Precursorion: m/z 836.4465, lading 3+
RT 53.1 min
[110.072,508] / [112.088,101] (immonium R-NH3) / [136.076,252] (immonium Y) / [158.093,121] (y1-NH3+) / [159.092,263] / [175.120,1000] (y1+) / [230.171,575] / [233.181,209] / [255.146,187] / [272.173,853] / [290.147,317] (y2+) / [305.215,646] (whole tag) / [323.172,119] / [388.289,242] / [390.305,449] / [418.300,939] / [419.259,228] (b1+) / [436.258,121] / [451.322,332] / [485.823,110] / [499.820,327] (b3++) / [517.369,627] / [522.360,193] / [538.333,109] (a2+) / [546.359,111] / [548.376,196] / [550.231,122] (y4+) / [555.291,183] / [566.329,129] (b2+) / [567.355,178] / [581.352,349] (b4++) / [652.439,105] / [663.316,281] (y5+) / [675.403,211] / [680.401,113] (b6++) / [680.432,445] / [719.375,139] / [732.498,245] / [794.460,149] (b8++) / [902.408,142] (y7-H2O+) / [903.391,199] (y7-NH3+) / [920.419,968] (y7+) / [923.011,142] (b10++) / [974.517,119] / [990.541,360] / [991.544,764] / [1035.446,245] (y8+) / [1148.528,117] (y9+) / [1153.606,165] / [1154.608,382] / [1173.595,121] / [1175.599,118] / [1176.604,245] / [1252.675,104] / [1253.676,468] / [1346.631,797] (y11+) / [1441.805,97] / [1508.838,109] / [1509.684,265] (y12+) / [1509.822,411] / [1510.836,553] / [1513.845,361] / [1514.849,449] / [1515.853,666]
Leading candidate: [+304.2071]-NFK[+304.2071]YPTIDQELMEDR (prob. 99%)
Calculated mass: 2506.3023 Da
Share of listed intensity explained: 35%
Bond coverage: 11 of 14
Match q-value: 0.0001
Protein: All-trans-retinol dehydrogenase [NAD(+)] ADH4 (Adh4, Q9QYY9)
Location: 117-131
Order taken from the database: P5-T6, Q9-E10, M12-E13
Probable co-eluting peptide: [+304.2071]-IVYPPQLPGEPR/2 at m/z 835.49, with y2+ 272.173, b2+ 517.369, y5+ 555.291, b3+ 680.432, y9+ 990.541, y10+ 1153.606, y11+ 1252.675

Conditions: The sample comes from Mus musculus. The sample: run type: fraction series; material: liver; fraction: 48. Digestion enzyme: trypsin. Spectra from Orbitrap Exploris 480, fragmentation method HCD.